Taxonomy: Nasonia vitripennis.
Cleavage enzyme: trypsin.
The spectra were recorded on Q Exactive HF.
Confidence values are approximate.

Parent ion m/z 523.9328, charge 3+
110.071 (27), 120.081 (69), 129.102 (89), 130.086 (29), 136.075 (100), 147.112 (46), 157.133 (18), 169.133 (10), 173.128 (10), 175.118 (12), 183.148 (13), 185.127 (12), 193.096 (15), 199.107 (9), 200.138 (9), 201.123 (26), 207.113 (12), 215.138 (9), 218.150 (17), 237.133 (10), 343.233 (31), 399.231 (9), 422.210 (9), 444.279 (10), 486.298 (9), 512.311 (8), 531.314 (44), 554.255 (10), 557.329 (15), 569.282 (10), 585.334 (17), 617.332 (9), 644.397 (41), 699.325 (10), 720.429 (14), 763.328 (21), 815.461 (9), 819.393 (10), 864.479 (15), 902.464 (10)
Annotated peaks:
- 147.11: y1
- 343.23: y3
- 444.28: y4
- 531.31: y5
- 644.40: y6
- 864.48: y8
- 763.33: b7
- 129.10: y1-H2O
- 130.09: y1-NH3
- 699.33: b7-CH4SO
- 136.08: Imm-Y
Proposed sequence: M[Oxidation]KETAEGYLSTPVK (prob. 0.99)
PTMs: oxidation on M1
Monoisotopic mass: 1568.7756 Da
Precursor mass error: +0.6 ppm
Intensity explained: 51%
Cleavages seen: 7 of 13
Precursor neutral mass: 1568.777 Da